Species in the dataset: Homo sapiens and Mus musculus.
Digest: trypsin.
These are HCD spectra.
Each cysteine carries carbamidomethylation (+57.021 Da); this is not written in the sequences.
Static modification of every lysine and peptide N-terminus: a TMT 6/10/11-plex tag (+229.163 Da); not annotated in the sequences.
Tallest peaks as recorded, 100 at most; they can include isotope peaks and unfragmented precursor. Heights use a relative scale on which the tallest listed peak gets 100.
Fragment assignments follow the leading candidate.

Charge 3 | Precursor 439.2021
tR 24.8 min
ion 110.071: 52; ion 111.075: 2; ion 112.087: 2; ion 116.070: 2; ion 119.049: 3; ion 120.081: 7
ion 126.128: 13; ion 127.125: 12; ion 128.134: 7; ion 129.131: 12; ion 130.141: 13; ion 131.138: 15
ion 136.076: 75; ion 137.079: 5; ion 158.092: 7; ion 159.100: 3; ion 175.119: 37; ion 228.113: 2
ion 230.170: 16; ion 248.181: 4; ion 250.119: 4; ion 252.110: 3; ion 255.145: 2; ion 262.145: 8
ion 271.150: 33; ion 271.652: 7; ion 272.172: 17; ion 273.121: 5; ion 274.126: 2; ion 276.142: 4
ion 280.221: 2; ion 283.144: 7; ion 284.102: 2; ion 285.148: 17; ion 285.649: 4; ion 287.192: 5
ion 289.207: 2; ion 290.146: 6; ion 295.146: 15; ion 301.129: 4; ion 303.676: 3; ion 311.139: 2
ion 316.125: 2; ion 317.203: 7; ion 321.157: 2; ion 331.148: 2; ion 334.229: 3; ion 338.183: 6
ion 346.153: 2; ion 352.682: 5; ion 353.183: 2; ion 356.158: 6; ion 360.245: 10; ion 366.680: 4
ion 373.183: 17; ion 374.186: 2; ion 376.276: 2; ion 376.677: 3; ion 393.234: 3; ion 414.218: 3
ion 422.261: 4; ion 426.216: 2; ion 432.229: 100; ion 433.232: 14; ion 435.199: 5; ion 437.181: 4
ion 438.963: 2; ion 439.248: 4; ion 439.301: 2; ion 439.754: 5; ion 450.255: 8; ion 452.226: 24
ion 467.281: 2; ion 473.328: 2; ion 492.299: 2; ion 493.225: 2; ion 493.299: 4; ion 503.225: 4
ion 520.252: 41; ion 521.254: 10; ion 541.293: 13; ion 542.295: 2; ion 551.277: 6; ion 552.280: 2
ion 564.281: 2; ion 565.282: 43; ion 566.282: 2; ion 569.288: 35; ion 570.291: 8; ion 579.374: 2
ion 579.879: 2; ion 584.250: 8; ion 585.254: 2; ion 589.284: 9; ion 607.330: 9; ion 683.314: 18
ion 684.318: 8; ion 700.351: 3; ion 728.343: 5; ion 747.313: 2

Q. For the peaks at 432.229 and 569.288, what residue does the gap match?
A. A gap of 137.059 fits histidine (H), residue mass 137.059.

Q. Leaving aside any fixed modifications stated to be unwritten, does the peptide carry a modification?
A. Yes. The peptide carries the following: oxidation on M6.

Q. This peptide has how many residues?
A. It contains 8 residues.

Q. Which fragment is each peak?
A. 175.12: y1, 290.15: y2, 437.18: y3, 584.25: y4, 747.31: y5, 317.20: b1, 432.23: b2, 569.29: b3, 285.15: b3^2, 366.68: b4^2, 158.09: y1-NH3, 273.12: y2-NH3, 373.18: y3-CH4SO, 520.25: y4-CH4SO, 683.31: y5-CH4SO, 414.22: b2-H2O, 551.28: b3-H2O, 276.14: b3-H2O^2, 289.21: a1, 541.29: a3, 283.14: int(YF-CO), 301.13: int(HY), 311.14: int(YF), 110.07: Imm-H, 112.09: Imm-R-NH3, 120.08: Imm-F, 136.08: Imm-Y, 230.17: cleaved tag, 126.13: reporter ion, 127.13: reporter ion, 128.13: reporter ion, 129.13: reporter ion, 130.14: reporter ion, 131.14: reporter ion, 111.08: Imm-H 13C, 137.08: Imm-Y 13C, 274.13: y2-NH3 13C, 285.65: b3^2 13C, 374.19: y3-CH4SO 13C, 433.23: b2 13C, 521.25: y4-CH4SO 13C, 542.30: a3 13C, 552.28: b3-H2O 13C, 570.29: b3 13C, 585.25: y4 13C, 684.32: y5-CH4SO 13C

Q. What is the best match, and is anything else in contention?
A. SDHYFM[Oxidation]DR (confidence 99%)

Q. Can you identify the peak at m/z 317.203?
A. At m/z 317.203: b1, corresponding to the first residue (S), charge 1+.

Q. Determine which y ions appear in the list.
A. y1, y2, y3, y4 and y5.

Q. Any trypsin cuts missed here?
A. Missed sites: 0.